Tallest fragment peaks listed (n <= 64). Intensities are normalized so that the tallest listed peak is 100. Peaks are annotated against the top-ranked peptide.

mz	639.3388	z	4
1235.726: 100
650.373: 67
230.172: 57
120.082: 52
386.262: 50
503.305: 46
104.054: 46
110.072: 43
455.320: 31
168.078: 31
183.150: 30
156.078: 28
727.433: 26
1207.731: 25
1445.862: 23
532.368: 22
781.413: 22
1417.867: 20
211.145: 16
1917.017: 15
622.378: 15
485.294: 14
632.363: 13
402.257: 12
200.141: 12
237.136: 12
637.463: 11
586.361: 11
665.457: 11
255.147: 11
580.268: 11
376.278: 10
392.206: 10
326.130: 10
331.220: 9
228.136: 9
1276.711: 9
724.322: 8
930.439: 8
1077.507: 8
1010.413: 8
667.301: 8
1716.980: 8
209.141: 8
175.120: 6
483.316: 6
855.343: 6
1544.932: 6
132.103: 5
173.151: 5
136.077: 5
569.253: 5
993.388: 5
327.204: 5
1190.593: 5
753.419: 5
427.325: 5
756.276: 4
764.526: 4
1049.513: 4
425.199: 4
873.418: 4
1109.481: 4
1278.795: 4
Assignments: 104.054: imm M | 110.072: imm H | 120.082: imm F | 156.078: y1+ | 183.150: PI-CO internal | 211.145: PI internal | 230.172: cleaved tag | 237.136: y2-H2O+ | 255.147: y2+ | 326.130: GMH internal | 331.220: b1+ | 392.206: y3+ | 402.257: b2+ | 425.199: GMHV internal | 427.325: PK(tmt)-CO internal | 455.320: PK(tmt) internal | 485.294: b3-H2O+ | 503.305: b3+ | 580.268: y5+ | 586.361: MPK(tmt) internal | 622.378: a4+ | 632.363: b4-H2O+ | 650.373: b4+ | 665.457: PK(tmt)PI internal | 667.301: y6+ | 724.322: y7+ | 753.419: a5+ | 764.526: PK(tmt)PIV internal | 781.413: b5+ | 993.388: y10-NH3+ | 1010.413: y10+ | 1109.481: y11+ | 1207.731: a7+ | 1235.726: b7+ | 1417.867: a9+ | 1445.862: b9+ | 1544.932: b10+ | 1716.980: b12+
Candidate: (tmt)-TATFMPK(tmt)PIVGDNGSGMHVH - 99%
Mods: a TMT 6/10/11-plex tag on the N-terminus and a TMT 6/10/11-plex tag on K7
Elemental formula: C107[13C]8H182N28[15N]2O31S2
Monoisotopic mass: 2553.3238 Da
Matched intensity: 74%
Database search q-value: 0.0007
From protein: Glutamine synthetase (glnA1, Q0K990)
Taxon: Cupriavidus necator
Measured neutral mass: 2553.326 Da
Peptide ends: one end was not made by the enzyme
Stretches of unproven order: P6-K7, P8-I9, G11-D12, G16-M17

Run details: The origin of the sample is Cupriavidus necator H16. Sample conditions: strain: H16; material: cells. Digest: trypsin. Spectra from Q Exactive. Peaks come from MaxQuant's processed lists, in which most multiply charged fragments are given as 1+.